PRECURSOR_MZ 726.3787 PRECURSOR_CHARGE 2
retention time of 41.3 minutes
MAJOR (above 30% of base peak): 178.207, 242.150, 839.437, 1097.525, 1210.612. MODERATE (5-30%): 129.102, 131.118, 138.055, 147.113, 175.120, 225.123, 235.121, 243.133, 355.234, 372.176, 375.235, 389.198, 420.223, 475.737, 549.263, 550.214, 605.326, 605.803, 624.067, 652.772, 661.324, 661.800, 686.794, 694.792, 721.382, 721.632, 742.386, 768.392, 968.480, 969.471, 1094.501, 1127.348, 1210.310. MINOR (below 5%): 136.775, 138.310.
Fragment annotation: {"175.120": "y1", "225.123": "b2-17", "235.121": "int PH", "242.150": "b2", "243.133": "int LE", "355.234": "b3", "372.176": "int LEE", "375.235": "y3", "420.223": "y7^2", "475.737": "y8-18^2", "549.263": "y9^2", "605.326": "y5", "605.803": "y10^2", "661.324": "y11-17^2", "742.386": "y6", "839.437": "y7", "968.480": "y8", "1097.525": "y9", "1210.612": "y10"}
First choice: LQLEEPHTETVR
P(correct): 99%
Error: +0.9 ppm
Intensity explained: 70%
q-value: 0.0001
Neutral mass: 1450.743 Da
Stretches of unproven order: L1-Q2, T8-E9, T10-V11

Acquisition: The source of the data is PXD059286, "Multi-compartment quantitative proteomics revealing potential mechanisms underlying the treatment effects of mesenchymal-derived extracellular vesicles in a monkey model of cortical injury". Derived from Macaca mulatta. Recorded for this sample: material: depleted plasma; health: cortical injury of primary motor cortex; time: 14 days after injury (before second infusion). Enzymatic digestion was performed using trypsin. Note that the data were acquired on Orbitrap Fusion Lumos with HCD fragmentation.